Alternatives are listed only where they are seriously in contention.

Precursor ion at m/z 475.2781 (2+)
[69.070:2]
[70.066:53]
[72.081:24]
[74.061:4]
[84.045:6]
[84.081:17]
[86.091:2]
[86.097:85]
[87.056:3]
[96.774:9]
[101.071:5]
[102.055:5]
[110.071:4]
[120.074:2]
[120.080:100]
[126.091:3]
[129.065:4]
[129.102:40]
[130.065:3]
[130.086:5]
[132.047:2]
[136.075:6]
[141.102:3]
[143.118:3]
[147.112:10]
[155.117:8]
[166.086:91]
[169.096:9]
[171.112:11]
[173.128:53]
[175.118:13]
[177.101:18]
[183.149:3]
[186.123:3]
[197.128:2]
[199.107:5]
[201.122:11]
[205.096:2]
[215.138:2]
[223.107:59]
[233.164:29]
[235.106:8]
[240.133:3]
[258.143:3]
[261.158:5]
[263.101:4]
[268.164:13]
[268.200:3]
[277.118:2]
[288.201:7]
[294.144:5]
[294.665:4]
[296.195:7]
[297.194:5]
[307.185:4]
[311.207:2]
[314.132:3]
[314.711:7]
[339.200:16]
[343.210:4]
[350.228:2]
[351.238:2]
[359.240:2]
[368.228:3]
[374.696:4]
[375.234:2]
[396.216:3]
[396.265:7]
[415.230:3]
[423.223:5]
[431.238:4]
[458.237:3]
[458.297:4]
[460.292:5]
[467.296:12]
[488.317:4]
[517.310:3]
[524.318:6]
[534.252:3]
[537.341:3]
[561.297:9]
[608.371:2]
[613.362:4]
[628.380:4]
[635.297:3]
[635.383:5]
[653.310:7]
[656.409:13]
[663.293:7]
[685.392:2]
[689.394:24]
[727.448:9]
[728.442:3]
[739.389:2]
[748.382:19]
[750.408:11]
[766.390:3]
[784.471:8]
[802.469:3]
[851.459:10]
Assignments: 166.086 y1 +F; 223.107 y2 +G; 294.144 y3 +A; 561.297 y6 +PAV; 689.394 y7 +K; 802.469 y8 +L; 261.158 b2 +FL; 656.409 b6; 727.448 b7 +A; 784.471 b8 +G; 205.096 y2-H2O; 233.164 a2; 101.071 int. AG-CO; 129.065 int. AG; 141.102 int. PA-CO; 143.118 int. AV-CO; 169.096 int. PA; 171.112 int. AV; 268.164 int. PAV; 339.200 int. PAVA; 70.066 Imm-P; 72.081 Imm-V; 84.081 Imm-K-NH3; 86.097 Imm-L/I; 120.080 Imm-F
Top candidate: FLKPAVAGF [0.98]
PTMs: none
Formula: C48H72N10O10
Theoretical neutral mass: 948.5433 Da
Precursor error: -1.7 ppm
Cleavages seen: 6 of 8
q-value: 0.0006
Observed mass: 948.542 Da

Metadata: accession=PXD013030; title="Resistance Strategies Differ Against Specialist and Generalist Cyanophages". The sample: organism: Synechococcus; treatment: cyanophage infection. The protease used was trypsin. The peptide ions were fragmented by HCD; the mass spectrometer was Q Exactive.